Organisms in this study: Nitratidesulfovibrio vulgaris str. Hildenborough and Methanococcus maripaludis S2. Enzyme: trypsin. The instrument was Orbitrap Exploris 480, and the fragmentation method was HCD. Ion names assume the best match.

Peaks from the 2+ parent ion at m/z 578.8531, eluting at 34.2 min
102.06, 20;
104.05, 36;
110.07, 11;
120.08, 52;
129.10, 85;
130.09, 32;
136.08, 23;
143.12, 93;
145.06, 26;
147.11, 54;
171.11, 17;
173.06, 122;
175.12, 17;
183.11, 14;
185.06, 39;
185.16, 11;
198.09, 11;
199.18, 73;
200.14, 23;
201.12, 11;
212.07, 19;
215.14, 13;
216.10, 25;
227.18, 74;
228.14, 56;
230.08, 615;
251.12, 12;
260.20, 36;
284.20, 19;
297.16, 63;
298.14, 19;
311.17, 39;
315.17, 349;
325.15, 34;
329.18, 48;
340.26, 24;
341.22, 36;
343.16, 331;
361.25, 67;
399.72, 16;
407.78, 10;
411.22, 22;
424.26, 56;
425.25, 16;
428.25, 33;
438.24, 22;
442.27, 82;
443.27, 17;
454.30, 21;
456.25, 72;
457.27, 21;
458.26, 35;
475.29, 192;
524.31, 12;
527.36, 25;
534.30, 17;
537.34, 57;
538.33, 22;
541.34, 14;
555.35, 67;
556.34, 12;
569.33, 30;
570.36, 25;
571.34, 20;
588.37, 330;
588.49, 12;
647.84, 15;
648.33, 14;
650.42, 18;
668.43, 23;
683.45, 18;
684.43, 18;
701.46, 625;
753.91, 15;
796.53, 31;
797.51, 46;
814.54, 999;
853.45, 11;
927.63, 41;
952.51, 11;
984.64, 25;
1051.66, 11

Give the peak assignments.
  147.11 y1
  260.20 y2
  361.25 y3
  475.29 y4
  588.37 y5
  701.46 y6
  814.54 y7
  407.78 y7^2
  927.63 y8
  984.64 y9
  173.06 b2
  230.08 b3
  343.16 b4
  456.25 b5
  569.33 b6
  129.10 y1-H2O
  130.09 y1-NH3
  458.26 y4-NH3
  570.36 y5-H2O
  571.34 y5-NH3
  683.45 y6-H2O
  684.43 y6-NH3
  796.53 y7-H2O
  212.07 b3-H2O
  325.15 b4-H2O
  438.24 b5-H2O
  145.06 a2
  315.17 a4
  428.25 a5
  541.34 a6
  143.12 GI-CO internal
  171.11 GI internal
  198.09 NT-H2O internal
  199.18 II-CO internal
  200.14 IN-CO internal
  215.14 TL internal
  216.10 NT internal
  227.18 II internal
  228.14 IN internal
  284.20 GII internal
  311.17 INT-H2O internal
  329.18 INT internal
  340.26 IIL internal
  341.22 LIN internal
  442.27 LINT internal
  454.30 ILIN internal

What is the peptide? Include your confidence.
#1 DGGIILINTLK 0.99